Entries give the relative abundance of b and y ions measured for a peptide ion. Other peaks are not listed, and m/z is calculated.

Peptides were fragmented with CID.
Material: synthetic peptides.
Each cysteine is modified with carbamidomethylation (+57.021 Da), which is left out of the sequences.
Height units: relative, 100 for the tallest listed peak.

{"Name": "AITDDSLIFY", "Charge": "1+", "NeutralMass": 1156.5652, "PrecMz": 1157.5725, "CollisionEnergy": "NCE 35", "peaks": [[401.203,2,"b4"],[516.230,6,"b5"],[603.262,7,"b6"],[716.346,47,"b7"],[829.430,100,"b8"],[973.451,4,"y8"],[976.499,95,"b9"]]}

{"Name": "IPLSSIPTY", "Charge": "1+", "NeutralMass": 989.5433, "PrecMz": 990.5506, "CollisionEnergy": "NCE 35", "peaks": [[324.228,3,"b3"],[380.182,13,"y3"],[411.260,5,"b4"],[493.266,4,"y4"],[498.292,34,"b5"],[611.376,100,"b6"],[667.330,1,"y6"],[708.429,1,"b7"],[809.477,10,"b8"],[877.467,4,"y8"]]}

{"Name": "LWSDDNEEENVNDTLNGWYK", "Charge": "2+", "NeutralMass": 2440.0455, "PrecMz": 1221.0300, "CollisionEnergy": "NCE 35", "peaks": [[496.255,4,"y3"],[502.230,3,"b4"],[553.277,14,"y4"],[617.257,4,"b5"],[667.320,20,"y5"],[731.299,2,"b6"],[780.404,12,"y6"],[860.342,5,"b7"],[881.452,28,"y7"],[970.419,2,"y16 2+"],[989.385,7,"b8"],[996.479,26,"y8"],[1027.932,2,"y17 2+"],[1071.448,23,"y18 2+"],[1110.521,100,"y9"],[1118.427,13,"b9"],[1164.488,7,"y19 2+"],[1209.590,17,"y10"],[1232.470,3,"b10"],[1323.633,46,"y11"],[1331.539,26,"b11"],[1445.582,6,"b12"],[1452.675,29,"y12"],[1560.609,13,"b13"],[1581.718,26,"y13"],[1661.656,5,"b14"],[1710.761,8,"y14"],[1774.740,7,"b15"],[1824.803,11,"y15"],[1888.783,4,"b16"],[1939.830,4,"y16"],[1945.805,2,"b17"]]}

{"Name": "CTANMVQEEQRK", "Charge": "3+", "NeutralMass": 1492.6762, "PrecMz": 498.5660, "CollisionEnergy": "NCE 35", "peaks": [[216.140,2,"y3 2+"],[262.086,5,"b2"],[280.661,2,"y4 2+"],[303.214,1,"y2"],[333.123,2,"b3"],[345.182,2,"y5 2+"],[409.212,5,"y6 2+"],[431.272,3,"y3"],[447.166,3,"b4"],[458.746,11,"y7 2+"],[524.266,16,"y8 2+"],[560.315,5,"y4"],[578.206,5,"b5"],[581.288,29,"y9 2+"],[616.806,100,"y10 2+"],[667.330,18,"y11 2+"],[674.293,7,"b11 2+"],[677.275,2,"b6"],[689.358,5,"y5"],[817.416,4,"y6"]]}

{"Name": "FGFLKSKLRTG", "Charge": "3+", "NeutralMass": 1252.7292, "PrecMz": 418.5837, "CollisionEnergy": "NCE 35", "peaks": [[177.087,5,"y2"],[205.097,9,"b2"],[287.687,1,"y5 2+"],[331.203,4,"y6 2+"],[333.188,3,"y3"],[352.166,4,"b3"],[395.251,8,"y7 2+"],[404.739,3,"b7 2+"],[446.272,9,"y4"],[451.793,17,"y8 2+"],[525.327,100,"y9 2+"],[553.838,92,"y10 2+"],[574.367,2,"y5"],[661.399,7,"y6"]]}

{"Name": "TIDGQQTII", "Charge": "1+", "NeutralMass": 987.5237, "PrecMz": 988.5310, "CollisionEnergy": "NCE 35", "peaks": [[474.292,4,"y4"],[515.246,6,"b5"],[643.305,27,"b6"],[744.352,25,"b7"],[774.399,6,"y7"],[857.436,100,"b8"]]}